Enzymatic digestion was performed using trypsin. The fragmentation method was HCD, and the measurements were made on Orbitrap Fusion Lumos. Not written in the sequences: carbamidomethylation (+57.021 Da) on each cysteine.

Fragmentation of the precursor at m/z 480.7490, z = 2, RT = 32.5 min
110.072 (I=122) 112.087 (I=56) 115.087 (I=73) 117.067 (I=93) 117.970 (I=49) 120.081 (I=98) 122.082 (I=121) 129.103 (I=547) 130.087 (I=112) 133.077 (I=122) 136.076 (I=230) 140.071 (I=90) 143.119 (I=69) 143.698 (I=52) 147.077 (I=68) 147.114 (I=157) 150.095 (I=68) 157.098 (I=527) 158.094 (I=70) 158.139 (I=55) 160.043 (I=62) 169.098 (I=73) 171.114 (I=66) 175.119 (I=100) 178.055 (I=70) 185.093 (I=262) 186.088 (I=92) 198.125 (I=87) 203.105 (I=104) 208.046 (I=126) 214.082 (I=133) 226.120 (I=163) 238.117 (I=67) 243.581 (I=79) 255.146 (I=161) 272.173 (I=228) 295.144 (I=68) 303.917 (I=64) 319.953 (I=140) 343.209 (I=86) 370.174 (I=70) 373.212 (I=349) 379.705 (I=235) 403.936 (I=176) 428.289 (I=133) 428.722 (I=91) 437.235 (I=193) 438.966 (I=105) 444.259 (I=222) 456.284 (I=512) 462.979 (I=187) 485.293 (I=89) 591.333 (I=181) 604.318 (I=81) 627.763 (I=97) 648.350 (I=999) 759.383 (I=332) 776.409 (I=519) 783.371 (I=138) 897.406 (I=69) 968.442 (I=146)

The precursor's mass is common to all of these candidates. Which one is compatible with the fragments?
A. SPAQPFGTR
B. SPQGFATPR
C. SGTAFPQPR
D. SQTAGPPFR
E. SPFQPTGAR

B; SPQGFATPR. How many b and y ions does each candidate match? 4 for A, 9 for B, 3 for C, 2 for D and 4 for E.

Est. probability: 0.99
What each peak is:
imm(R-NH3) 112.087
imm(F) 120.081
a2 157.098
y1-NH3 158.094
y1 175.119
b2 185.093
int. QG 186.088
int. PQ-CO 198.125
int. PQ 226.120
y2-NH3 255.146
y2 272.173
b3-H2O 295.144
b4 370.174
y7-H2O^2+ 379.705
y8-NH3^2+ 428.722
y8^2+ 437.235
y4 444.259
y5 591.333
y6 648.350
y7-NH3 759.383
y7 776.409